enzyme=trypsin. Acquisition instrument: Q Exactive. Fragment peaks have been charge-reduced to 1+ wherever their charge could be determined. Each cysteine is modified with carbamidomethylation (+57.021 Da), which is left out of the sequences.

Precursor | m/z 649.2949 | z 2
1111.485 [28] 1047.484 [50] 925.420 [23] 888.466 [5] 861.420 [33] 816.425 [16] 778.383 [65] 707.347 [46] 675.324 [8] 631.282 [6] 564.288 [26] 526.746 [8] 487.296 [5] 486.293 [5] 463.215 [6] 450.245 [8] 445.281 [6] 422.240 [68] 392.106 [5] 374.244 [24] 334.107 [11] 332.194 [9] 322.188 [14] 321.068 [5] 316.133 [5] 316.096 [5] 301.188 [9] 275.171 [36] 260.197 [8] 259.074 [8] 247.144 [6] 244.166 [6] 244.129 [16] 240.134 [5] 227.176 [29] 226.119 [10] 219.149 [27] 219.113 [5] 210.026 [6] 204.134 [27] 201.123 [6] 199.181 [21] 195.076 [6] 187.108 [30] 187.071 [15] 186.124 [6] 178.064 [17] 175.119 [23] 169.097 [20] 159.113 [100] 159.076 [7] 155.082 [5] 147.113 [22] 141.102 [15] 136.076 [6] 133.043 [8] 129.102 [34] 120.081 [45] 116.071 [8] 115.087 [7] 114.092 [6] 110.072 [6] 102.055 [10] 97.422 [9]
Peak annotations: immonium E at 102.055, immonium F at 120.081, internal-GE-CO at 159.076, a2 at 159.113, b2-H2O at 169.097, y1 at 175.119, internal-GE at 187.071, b2 at 187.108, b3-H2O at 226.119, b3 at 244.129, internal-GEM(+15.99)-H2O at 316.096, y2 at 322.188, internal-GEM(+15.99) at 334.107, y3 at 450.245, y7^2 at 463.215, y4 at 564.288, y5 at 707.347, y6 at 778.383, y7-CH4SO at 861.420, y7 at 925.420, y9-CH4SO at 1047.484, y9 at 1111.485
First choice: SVGEM(+15.99)AE(+14.02)NQFR
Certainty: high, 90%
Calculated monoisotopic mass: 1296.5769 Da
Precursor error: -1.2 ppm
Measured neutral mass: 1296.575 Da
Order taken from the database: S1-V2